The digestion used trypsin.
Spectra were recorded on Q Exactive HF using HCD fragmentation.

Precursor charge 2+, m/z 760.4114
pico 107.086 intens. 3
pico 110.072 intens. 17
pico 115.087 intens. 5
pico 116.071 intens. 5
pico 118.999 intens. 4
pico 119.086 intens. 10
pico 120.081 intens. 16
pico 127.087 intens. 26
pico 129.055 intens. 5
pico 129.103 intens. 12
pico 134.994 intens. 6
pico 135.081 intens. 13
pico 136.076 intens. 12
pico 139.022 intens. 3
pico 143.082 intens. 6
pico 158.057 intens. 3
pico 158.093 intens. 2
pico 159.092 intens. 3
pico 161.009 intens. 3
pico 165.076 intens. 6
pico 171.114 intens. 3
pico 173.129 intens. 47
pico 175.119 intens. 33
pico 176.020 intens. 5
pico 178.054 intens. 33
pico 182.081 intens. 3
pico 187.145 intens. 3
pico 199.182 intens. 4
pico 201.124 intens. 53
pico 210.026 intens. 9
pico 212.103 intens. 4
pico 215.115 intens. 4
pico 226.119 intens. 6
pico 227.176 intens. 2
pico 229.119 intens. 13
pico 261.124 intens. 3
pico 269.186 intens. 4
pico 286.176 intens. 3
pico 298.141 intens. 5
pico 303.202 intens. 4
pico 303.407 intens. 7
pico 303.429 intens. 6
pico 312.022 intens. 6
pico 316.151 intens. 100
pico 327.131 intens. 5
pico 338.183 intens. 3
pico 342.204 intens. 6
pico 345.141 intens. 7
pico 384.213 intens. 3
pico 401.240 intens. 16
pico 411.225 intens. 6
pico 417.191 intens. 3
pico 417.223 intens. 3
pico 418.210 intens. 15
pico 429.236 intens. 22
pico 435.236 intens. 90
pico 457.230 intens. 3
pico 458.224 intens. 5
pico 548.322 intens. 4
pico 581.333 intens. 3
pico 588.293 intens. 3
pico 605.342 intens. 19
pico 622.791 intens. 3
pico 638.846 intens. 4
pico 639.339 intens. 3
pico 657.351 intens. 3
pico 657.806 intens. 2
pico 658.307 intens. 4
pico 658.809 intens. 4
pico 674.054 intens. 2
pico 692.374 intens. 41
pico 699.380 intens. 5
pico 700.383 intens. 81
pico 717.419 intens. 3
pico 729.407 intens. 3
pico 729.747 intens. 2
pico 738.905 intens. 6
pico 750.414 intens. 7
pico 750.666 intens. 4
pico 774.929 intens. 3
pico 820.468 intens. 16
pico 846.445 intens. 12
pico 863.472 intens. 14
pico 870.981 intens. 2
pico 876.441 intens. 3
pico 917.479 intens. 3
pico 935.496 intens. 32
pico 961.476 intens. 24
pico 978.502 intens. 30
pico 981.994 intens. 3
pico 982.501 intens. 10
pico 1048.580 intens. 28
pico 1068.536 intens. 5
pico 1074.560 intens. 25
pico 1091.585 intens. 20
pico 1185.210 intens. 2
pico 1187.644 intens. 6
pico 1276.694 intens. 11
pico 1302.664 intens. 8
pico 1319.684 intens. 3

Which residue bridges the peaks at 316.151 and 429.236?
They sit 113.085 apart, and that matches leucine or isoleucine (L/I) (residue mass 113.084).

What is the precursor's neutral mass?
1518.808 Da, found by subtracting 1.00728 from the m/z and multiplying the difference by 2.

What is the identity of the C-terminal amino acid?
R, arginine.

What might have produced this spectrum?
SLDIIDK(+43.01)SGIPYR, 0.90

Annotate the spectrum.
m/z 136.076: immonium Y
m/z 158.093: y1-NH3
m/z 171.114: internal-GI
m/z 173.129: a2
m/z 175.119: y1
m/z 199.182: internal-II-CO
m/z 201.124: b2
m/z 227.176: internal-II
m/z 229.119: internal-LD
m/z 261.124: internal-PY
m/z 298.141: b3-H2O
m/z 316.151: b3
m/z 338.183: y2
m/z 342.204: internal-LDI
m/z 401.240: a4
m/z 411.225: b4-H2O
m/z 417.223: y3-H2O
m/z 418.210: y3-NH3
m/z 429.236: b4
m/z 435.236: y3
m/z 457.230: internal-DIID
m/z 548.322: y4
m/z 605.342: y5
m/z 639.339: b6-H2O
m/z 657.351: b6
m/z 692.374: y6
m/z 846.445: y7-NH3
m/z 863.472: y7
m/z 961.476: y8-NH3
m/z 978.502: y8
m/z 1074.560: y9-NH3
m/z 1091.585: y9
m/z 1187.644: y10-NH3
m/z 1302.664: y11-NH3

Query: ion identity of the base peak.
m/z 316.151 is labelled b3, which refers to the first 3 residues (SLD), charge 1+.

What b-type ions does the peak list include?
b2, b3, b4 and b6.

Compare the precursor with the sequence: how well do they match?
The calculated m/z equals 760.4094; accordingly, the error equals +2.7 ppm.